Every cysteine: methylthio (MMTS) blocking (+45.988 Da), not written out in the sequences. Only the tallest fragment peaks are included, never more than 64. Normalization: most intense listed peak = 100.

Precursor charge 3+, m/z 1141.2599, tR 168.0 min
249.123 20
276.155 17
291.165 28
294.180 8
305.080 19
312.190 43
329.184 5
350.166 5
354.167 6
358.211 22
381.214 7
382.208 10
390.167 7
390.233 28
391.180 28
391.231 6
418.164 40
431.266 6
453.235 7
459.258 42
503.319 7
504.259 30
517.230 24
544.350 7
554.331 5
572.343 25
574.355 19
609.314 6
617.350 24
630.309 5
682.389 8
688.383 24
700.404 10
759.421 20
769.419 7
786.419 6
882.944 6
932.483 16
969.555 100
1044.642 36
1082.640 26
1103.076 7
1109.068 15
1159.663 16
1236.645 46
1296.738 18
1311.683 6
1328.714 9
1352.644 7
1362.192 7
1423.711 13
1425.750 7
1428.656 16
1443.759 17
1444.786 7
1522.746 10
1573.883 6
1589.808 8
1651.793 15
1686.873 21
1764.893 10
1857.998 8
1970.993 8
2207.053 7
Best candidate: TPIFLQSYPGINSFAVNEFHDPFLLALVGSK (strong, 90%)
Modified residues: none | Formula: C163H241N37O44 | Precursor mass error: -5.2 ppm | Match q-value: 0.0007 | From protein: Protein DSE1 (DSE1, P40077) | Organism: Saccharomyces cerevisiae | Precursor neutral mass: 3420.758 Da | Order not fixed by the main ion series: T1-I3, S7-Y8, P9-I11, N12-V16, N17-F19, P22-L25, G29-K31
Peak annotations: {"291.165": "y3", "294.180": "b3-H2O", "312.190": "b3", "358.211": "int PIF", "382.208": "int PGIN", "390.233": "y4", "431.266": "a4", "459.258": "b4", "503.319": "y5", "544.350": "a5", "554.331": "b5-H2O", "572.343": "b5", "574.355": "y6", "682.389": "b6-H2O", "700.404": "b6", "769.419": "b7-H2O", "932.483": "b8-H2O", "1044.642": "y10", "1103.076": "y20(2+)", "1159.663": "y11", "1236.645": "y23(2+)", "1296.738": "y12", "1686.873": "y15"}

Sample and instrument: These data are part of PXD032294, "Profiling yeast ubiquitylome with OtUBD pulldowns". The sample derives from Saccharomyces cerevisiae. Conditions of this sample: material: whole cell lysate, affinity pulldown eluate; medium: YPD; time: mid-exponential phase. The protease here was trypsin. Data acquired on Q Exactive.